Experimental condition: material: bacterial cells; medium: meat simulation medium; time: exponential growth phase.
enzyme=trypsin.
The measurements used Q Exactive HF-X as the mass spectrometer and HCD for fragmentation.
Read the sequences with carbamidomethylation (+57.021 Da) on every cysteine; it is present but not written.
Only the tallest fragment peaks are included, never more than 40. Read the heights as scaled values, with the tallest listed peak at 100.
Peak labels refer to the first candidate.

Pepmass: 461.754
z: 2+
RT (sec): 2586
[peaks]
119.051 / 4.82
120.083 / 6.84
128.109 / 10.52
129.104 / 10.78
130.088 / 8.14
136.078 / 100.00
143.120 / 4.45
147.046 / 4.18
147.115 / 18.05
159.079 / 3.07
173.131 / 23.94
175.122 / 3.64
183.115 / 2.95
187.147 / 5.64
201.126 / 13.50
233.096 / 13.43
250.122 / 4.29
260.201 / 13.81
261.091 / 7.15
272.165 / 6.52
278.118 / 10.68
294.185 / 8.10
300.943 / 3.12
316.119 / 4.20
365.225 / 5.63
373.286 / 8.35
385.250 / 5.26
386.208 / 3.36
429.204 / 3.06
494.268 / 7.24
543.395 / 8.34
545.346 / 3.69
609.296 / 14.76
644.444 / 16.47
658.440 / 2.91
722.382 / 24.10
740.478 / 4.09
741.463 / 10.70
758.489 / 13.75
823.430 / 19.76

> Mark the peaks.
* 147.115 = y1
* 294.185 = y2
* 365.225 = y3
* 494.268 = y4
* 609.296 = y5
* 722.382 = y6
* 823.430 = y7
* 201.126 = b2
* 129.104 = y1-H2O
* 130.088 = y1-NH3
* 183.115 = b2-H2O
* 173.131 = a2
* 316.119 = DEA internal
* 429.204 = IDEA internal
* 120.083 = imm F

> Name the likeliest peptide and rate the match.
VTIDEAFK
Chance of being right: 99%
Close rivals: none in contention

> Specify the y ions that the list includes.
y1, y2, y3, y4, y5, y6 and y7.

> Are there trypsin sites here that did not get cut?
None present.